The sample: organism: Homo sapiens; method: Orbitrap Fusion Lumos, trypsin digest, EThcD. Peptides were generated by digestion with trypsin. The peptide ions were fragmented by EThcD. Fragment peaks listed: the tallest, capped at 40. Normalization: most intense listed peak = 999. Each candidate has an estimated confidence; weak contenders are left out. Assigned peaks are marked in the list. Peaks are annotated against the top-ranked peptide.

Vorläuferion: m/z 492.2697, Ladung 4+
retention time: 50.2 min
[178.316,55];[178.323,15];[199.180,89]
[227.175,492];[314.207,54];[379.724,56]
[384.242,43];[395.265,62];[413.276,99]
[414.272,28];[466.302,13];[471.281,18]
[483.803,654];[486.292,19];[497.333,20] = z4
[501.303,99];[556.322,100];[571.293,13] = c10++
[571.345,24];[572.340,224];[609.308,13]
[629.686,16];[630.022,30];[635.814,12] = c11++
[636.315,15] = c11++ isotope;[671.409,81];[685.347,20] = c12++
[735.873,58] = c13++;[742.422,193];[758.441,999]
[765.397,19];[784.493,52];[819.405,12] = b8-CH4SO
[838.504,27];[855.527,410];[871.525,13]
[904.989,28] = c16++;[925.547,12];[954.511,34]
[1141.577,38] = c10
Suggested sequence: M[+15.9949]QVNISGHQLEVTKPLR (high)
Molecular formula: C84H144N26O26S; Monoisotopic mass: 1965.0466 Da; Precursor error: +1.6 ppm; Matched intensity: 5%; Cleavages seen: 5 of 16; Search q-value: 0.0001; Observed mass: 1965.050 Da; Order taken from the database: M1-L10, K14-L16
Probably mixed in: LLSVASPVAK [z=2] - b2 227.175, b3 314.207, b4 413.276, y4 414.272, y5 501.303, b6 571.345, y6 572.340, y7 671.409, y8 758.441, b9 838.504, y9 871.525